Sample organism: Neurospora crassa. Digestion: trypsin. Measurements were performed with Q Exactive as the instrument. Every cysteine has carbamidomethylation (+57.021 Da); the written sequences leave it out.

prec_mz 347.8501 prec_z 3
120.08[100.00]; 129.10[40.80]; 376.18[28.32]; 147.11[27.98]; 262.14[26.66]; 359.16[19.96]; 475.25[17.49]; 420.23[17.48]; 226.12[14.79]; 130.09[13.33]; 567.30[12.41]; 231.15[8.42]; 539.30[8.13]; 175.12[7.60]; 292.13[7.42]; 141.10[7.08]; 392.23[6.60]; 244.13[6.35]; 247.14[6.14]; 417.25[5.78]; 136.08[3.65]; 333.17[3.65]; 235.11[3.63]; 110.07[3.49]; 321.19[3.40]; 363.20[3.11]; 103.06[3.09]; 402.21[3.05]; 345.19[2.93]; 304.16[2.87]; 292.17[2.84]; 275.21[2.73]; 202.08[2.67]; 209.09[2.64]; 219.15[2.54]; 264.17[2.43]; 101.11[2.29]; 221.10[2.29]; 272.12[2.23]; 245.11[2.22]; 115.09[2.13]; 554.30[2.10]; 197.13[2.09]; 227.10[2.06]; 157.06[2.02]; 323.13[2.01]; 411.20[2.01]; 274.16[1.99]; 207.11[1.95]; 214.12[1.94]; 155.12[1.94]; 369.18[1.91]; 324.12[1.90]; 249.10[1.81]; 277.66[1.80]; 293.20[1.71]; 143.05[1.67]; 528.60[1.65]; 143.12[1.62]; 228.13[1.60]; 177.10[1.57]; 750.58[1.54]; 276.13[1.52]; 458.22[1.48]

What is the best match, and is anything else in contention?
KYAGFVNDK, 99%

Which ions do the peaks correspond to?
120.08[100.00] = imm. F; 129.10[40.80] = y1-18; 376.18[28.32] = y3; 147.11[27.98] = y1; 262.14[26.66] = y2; 359.16[19.96] = y3-17; 475.25[17.49] = y4; 420.23[17.48] = b4; 226.12[14.79] = ?; 130.09[13.33] = y1-17; 567.30[12.41] = b5; 231.15[8.42] = ?; 539.30[8.13] = a5; 175.12[7.60] = ?; 292.13[7.42] = int(YAG); 141.10[7.08] = ?; 392.23[6.60] = a4; 244.13[6.35] = y2-18; 247.14[6.14] = int(FV); 417.25[5.78] = ?; 136.08[3.65] = imm. Y; 333.17[3.65] = ?; 235.11[3.63] = int(YA); 110.07[3.49] = ?; 321.19[3.40] = ?; 363.20[3.11] = b3; 103.06[3.09] = ?; 402.21[3.05] = b4-18; 345.19[2.93] = b3-18; 304.16[2.87] = ?; 292.17[2.84] = b2; 275.21[2.73] = ?; 202.08[2.67] = ?; 209.09[2.64] = ?; 219.15[2.54] = int(FV-28); 264.17[2.43] = a2; 101.11[2.29] = a1; 221.10[2.29] = ?; 272.12[2.23] = ?; 245.11[2.22] = y2-17; 115.09[2.13] = ?; 554.30[2.10] = ?; 197.13[2.09] = ?; 227.10[2.06] = ?; 157.06[2.02] = ?; 323.13[2.01] = ?; 411.20[2.01] = ?; 274.16[1.99] = b2-18; 207.11[1.95] = int(YA-28); 214.12[1.94] = int(VN); 155.12[1.94] = ?; 369.18[1.91] = ?; 324.12[1.90] = ?; 249.10[1.81] = ?; 277.66[1.80] = ?; 293.20[1.71] = ?; 143.05[1.67] = ?; 528.60[1.65] = ?; 143.12[1.62] = ?; 228.13[1.60] = ?; 177.10[1.57] = ?; 750.58[1.54] = ?; 276.13[1.52] = int(AGF); 458.22[1.48] = y4-17

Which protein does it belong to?
Ribosomal eL28/Mak16 domain-containing protein (NCU06210, Q7SBB3), residues 47 to 55.

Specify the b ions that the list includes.
b2, b3, b4 and b5.

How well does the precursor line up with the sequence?
The computed m/z is 347.8503; the error is therefore -0.6 ppm.

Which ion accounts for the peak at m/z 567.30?
The signal at m/z 567.30 corresponds to b5, namely the first 5 residues (KYAGF), charge 1+.